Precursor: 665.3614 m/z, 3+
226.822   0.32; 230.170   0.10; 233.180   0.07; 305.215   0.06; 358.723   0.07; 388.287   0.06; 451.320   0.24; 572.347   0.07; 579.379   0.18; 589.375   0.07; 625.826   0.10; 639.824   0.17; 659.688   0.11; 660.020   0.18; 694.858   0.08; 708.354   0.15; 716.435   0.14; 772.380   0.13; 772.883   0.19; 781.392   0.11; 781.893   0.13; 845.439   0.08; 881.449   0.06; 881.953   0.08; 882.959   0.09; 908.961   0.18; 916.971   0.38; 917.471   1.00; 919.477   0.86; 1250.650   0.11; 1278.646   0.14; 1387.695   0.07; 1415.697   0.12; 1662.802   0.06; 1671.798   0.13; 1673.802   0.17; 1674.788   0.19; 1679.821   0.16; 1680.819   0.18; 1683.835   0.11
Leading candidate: (tmtpro)-GARPYEGNEHQK(tmtpro) - fairly confident, 90%
Modifications: a TMTpro tag on the N-terminus and a TMTpro tag on K12
Theoretical neutral mass: 1993.0627 Da
Matched intensity: 32%
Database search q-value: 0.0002
Source protein: 4-hydroxyphenylpyruvate dioxygenase (Bd3543, Q6MHJ8)
Protein's organism: Bdellovibrio bacteriovorus
Neutral mass: 1993.062 Da
Residues the ladder does not order: G1-R3, P4-E9
Ions assigned: 451.320 = y1+, 772.883 = b11++ isotope, 579.379 = y2+, 660.020 = parent-NH3+++ isotope, 639.824 = b9++, 708.354 = b10++, 1278.646 = b9+, 716.435 = y3+, 772.380 = b11++, 1415.697 = b10+, 659.688 = parent-NH3+++, 1250.650 = a9+, 572.347 = b3-NH3+, 1387.695 = y9-H2O+, 589.375 = b3+, 358.723 = y3++, 305.215 = whole tag

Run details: The analysed material came from Bdellovibrio bacteriovorus HD100. The sample: strain: HD100 and K-12 MG1655; material: cell pellet; genotype: wild type; medium: Ca/HEPES buffer. Proteolysis was carried out with trypsin. Acquisition was done on Orbitrap Fusion Lumos.